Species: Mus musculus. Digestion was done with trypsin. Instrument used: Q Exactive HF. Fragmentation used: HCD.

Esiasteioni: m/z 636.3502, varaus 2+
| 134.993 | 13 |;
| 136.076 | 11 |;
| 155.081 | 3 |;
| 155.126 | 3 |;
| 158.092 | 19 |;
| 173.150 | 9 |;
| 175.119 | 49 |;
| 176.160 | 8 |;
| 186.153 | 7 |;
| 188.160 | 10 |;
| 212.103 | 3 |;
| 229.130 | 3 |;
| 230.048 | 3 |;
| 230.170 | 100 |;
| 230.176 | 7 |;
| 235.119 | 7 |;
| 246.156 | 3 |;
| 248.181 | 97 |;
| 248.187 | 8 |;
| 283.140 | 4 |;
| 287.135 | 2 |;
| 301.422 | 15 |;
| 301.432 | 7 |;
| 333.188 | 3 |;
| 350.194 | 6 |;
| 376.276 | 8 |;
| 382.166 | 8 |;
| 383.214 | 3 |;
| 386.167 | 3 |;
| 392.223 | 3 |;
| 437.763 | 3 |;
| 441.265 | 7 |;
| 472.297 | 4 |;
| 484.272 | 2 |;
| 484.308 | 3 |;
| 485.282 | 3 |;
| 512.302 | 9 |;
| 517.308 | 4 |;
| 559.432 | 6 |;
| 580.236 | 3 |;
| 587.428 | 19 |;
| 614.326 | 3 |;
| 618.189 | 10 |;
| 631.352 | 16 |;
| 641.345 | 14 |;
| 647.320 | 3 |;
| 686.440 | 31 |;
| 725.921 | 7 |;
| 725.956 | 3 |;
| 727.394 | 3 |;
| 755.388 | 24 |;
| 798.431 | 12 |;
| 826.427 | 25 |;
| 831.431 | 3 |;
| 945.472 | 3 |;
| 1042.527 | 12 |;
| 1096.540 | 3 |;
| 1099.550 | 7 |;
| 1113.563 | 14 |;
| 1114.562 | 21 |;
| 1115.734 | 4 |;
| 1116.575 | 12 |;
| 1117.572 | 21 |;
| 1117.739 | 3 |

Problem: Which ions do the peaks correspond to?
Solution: y1-NH3 at 158.092, y1 at 175.119, y2-NH3 at 229.130, tag ion at 230.170, y2 at 246.156, y3 at 333.188, int. AENA at 386.167, b2 at 441.265, a3 at 484.308, b3 at 512.302, y5 at 517.308, y6-NH3 at 614.326, y6 at 631.352, b4 at 641.345, a5 at 727.394, b5 at 755.388, a6 at 798.431, b6 at 826.427, y8 at 831.431, y9 at 945.472

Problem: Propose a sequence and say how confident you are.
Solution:
* (+229.16)-PNAENAISAR: 0.99

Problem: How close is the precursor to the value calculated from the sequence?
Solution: The theoretical value, m/z 636.3489, yields a relative error of +2.0 ppm.